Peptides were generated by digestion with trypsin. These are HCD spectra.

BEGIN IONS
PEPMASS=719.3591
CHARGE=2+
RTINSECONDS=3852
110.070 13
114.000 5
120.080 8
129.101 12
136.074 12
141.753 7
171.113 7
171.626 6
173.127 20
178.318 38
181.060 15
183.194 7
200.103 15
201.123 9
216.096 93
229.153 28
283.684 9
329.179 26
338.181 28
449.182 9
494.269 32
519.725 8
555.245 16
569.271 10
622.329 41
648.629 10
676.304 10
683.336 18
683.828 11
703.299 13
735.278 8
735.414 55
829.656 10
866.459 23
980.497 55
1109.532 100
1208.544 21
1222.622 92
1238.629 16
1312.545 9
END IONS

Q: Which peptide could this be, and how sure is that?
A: {"SQIENMIQGVRY": "high"}

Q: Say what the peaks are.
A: 136.07 -> imm Y | 216.10 -> b2+ | 329.18 -> b3+ | 338.18 -> y2+ | 494.27 -> y4+ | 555.25 -> b5-NH3+ | 622.33 -> y5+ | 703.30 -> b6+ | 735.41 -> y6+ | 866.46 -> y7+ | 980.50 -> y8+ | 1109.53 -> y9+ | 1222.62 -> y10+ | 1238.63 -> b11-H2O+

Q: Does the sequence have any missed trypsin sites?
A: 1 missed: after R11.

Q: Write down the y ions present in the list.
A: y2, y4, y5, y6, y7, y8, y9 and y10.

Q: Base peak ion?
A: Ion: y9+. m/z: 1109.532. Corresponds to the last 9 residues (ENMIQGVRY), charge 1+.